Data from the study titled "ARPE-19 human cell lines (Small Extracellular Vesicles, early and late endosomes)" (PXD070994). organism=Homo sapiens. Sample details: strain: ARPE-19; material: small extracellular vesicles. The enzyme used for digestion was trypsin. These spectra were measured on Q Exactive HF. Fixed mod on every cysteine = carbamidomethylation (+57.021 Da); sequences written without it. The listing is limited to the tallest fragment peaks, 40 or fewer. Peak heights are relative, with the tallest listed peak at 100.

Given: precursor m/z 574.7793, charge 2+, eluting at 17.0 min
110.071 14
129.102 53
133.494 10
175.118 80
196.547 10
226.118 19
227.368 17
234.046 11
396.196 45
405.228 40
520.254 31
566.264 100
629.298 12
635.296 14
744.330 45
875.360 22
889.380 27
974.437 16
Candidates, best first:
* NKDRDDMVR	strong, 95%
Modified residues: none | Calculated monoisotopic mass: 1147.5404 Da | Precursor mass error: +3.2 ppm | Bond coverage: 5 of 8 | Protein: Plasma membrane calcium-transporting ATPase 4 (ATP2B4, P23634) | Residues: 616-624 | Taxon: Homo sapiens | Neutral mass: 1147.544 Da
Annotated peaks: 175.118 (y1) | 226.118 (b2-NH3) | 396.196 (y6 2+) | 405.228 (y3) | 520.254 (y4) | 566.264 (p-NH3 2+) | 629.298 (b5) | 744.330 (b6) | 875.360 (b7) | 889.380 (y7-NH3) | 974.437 (b8)